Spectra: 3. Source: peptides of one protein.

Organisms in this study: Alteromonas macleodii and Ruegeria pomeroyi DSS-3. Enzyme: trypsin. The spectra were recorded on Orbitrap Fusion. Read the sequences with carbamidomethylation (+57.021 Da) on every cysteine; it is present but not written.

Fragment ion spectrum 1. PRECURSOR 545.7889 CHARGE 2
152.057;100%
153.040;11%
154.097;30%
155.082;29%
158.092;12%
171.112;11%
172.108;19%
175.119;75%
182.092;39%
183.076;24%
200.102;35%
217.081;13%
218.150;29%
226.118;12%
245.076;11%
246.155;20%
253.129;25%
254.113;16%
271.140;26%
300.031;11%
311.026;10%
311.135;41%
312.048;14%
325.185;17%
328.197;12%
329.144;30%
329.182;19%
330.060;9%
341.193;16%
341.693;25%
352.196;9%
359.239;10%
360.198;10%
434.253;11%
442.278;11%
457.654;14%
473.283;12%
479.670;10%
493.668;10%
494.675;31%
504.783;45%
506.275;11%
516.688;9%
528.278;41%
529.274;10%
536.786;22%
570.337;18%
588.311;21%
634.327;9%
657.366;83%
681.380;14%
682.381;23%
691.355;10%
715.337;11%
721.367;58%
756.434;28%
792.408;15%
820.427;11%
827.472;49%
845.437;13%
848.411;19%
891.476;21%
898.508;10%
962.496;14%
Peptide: QAAVSQM[Oxidation]LAR
Est. probability: 99%
Peak labels: y1-NH3 at 158.092; a2 at 172.108; y1 at 175.119; b2-H2O at 182.092; b2-NH3 at 183.076; b2 at 200.102; y2 at 246.155; b3-H2O at 253.129; b3-NH3 at 254.113; b3 at 271.140; int AAVS at 329.182; b4-H2O at 352.196; y3 at 359.239; y4-CH4SO at 442.278; y4 at 506.275; parent-H2O++ at 536.786; y5-CH4SO at 570.337; y5 at 634.327; y6-CH4SO at 657.366; y6 at 721.367; y7-CH4SO at 756.434; y7 at 820.427; y8-CH4SO at 827.472; y8 at 891.476; y9-CH4SO at 898.508; y9 at 962.496

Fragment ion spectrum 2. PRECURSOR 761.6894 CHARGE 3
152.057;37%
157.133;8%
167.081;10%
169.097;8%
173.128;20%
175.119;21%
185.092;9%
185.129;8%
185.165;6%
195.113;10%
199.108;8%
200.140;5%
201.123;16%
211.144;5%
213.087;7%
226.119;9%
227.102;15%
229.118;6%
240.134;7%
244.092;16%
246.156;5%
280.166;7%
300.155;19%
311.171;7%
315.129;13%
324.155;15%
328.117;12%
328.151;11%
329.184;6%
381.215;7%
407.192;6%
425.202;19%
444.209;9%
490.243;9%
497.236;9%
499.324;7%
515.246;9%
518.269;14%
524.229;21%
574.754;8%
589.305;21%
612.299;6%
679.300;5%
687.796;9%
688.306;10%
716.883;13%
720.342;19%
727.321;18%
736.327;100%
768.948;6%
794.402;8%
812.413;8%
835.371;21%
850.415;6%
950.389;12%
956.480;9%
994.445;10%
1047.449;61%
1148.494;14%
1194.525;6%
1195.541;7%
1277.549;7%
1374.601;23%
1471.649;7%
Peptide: TVQDAPSLPPETPDDMASNAAR
Est. probability: 99%
Peak labels: int PS-H2O at 167.081; int AP at 169.097; a2 at 173.128; y1 at 175.119; int PS at 185.092; int PP at 195.113; int TP at 199.108; b2 at 201.123; int LP at 211.144; int PD at 213.087; int PE at 227.102; int QD at 244.092; y2 at 246.156; b3-H2O at 311.171; int QDA at 315.129; int PPE at 324.155; int PET at 328.151; b3 at 329.184; int PPET at 425.202; b4 at 444.209; b5-H2O at 497.236; b5 at 515.246; y5 at 518.269; y10++ at 524.229; y11++ at 574.754; y6 at 589.305; b6 at 612.299; y13++ at 687.796; y7 at 720.342; y14-H2O++ at 727.321; y14++ at 736.327; b8-H2O at 794.402; b8 at 812.413; y8 at 835.371; y10 at 1047.449; y11 at 1148.494; y12 at 1277.549; y13 at 1374.601; y14 at 1471.649

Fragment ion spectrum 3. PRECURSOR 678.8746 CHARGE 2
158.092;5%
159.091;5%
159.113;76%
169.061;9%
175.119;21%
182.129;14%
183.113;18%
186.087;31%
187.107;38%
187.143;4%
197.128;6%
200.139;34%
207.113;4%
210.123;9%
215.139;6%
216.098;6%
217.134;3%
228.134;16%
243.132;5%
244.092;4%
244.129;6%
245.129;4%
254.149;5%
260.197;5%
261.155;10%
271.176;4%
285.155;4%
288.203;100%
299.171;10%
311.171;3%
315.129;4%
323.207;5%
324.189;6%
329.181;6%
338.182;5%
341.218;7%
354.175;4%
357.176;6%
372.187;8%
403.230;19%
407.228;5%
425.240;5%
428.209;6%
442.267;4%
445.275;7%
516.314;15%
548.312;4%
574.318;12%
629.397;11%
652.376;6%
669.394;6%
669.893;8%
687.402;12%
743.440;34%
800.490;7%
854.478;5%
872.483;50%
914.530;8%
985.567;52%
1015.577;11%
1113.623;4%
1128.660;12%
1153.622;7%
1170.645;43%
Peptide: SVGQLENLLDIR
Est. probability: 99%
Peak labels: y1-NH3 at 158.092; a2 at 159.113; y1 at 175.119; int GQ at 186.087; b2 at 187.107; int LE-CO at 215.139; int EN-CO at 216.098; int LE at 243.132; int EN at 244.092; b3 at 244.129; y2-NH3 at 271.176; int VGQ at 285.155; y2 at 288.203; int GQL at 299.171; b4-H2O at 354.175; int LEN at 357.176; b4 at 372.187; y3 at 403.230; y4 at 516.314; y9-H2O++ at 548.312; y5 at 629.397; y6 at 743.440; y7-H2O at 854.478; y7 at 872.483; y8 at 985.567; y9 at 1113.623; y10-NH3 at 1153.622; y10 at 1170.645
Likely co-fragmented peptide: QVLTNLIENAIK, 2+, precursor 678.40. Ions: b2 at 228.134; y2 at 260.197; b3 at 341.218; b4 at 442.267; y4 at 445.275; y5 at 574.318; b6 at 669.394; y6 at 687.402; y7 at 800.490; y8 at 914.530; y9 at 1015.577; y10 at 1128.660

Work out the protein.
Transcriptional regulator, ArsR family (SPOA0427, Q5LKF4, Ruegeria pomeroyi).

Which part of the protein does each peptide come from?
TVQDAPSLPPETPDDMASNAAR (2-23), SVGQLENLLDIR (49-60), QAAVSQMLAR (61-70).

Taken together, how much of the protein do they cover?
Residue count: 44 covered of 110 total (40%).